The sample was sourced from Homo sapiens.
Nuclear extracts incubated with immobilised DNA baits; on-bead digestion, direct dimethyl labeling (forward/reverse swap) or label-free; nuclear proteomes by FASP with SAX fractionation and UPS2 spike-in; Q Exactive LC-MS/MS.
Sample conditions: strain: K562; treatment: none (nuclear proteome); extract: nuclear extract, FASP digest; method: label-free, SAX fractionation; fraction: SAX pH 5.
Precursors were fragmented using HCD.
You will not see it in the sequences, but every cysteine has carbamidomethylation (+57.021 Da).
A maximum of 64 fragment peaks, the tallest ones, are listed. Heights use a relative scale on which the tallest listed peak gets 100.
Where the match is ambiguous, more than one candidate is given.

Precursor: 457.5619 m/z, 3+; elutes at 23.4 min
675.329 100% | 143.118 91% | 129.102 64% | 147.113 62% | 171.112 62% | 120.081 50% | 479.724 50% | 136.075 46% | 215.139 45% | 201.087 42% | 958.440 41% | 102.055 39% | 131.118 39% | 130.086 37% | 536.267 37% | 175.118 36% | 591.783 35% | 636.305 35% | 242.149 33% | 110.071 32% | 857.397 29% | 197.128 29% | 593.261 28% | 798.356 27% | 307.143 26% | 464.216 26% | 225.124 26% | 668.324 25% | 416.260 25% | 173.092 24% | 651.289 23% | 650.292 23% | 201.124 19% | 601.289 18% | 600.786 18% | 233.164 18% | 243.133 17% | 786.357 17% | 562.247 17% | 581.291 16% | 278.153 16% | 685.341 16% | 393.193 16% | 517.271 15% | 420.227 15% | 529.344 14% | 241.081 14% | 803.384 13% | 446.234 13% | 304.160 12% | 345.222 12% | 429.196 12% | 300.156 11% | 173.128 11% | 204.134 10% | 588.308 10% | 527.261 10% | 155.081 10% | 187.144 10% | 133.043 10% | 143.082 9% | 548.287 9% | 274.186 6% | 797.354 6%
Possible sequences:
1. VAELTGDHQLCK (99%)
Modified residues: only the fixed ones; Formula: C57H95N17O20S; Calculated monoisotopic mass: 1369.6660 Da; Precursor mass error: -1.6 ppm; Bonds covered: 10 of 11; From protein: U5 small nuclear ribonucleoprotein 200 kDa helicase (SNRNP200, O75643); Organism: Homo sapiens; Precursor neutral mass: 1369.664 Da; Order not fixed by the main ion series: G6-D7
Marked peaks: 143.118 is a2; 129.102 is y1-H2O; 147.113 is y1; 171.112 is b2; 479.724 is y8++; 958.440 is y8; 102.055 is Imm-E; 130.086 is y1-NH3; 536.267 is y9++; 591.783 is y10-H2O++; 636.305 is y11++; 110.071 is Imm-H; 857.397 is y7; 307.143 is y2; 668.324 is b7-H2O; 601.289 is y10++ iso1; 600.786 is y10++; 685.341 is y5; 420.227 is y3; 429.196 is y7++; 300.156 is b3; 527.261 is y9-H2O++; 133.043 is Imm-C(cam); 548.287 is y4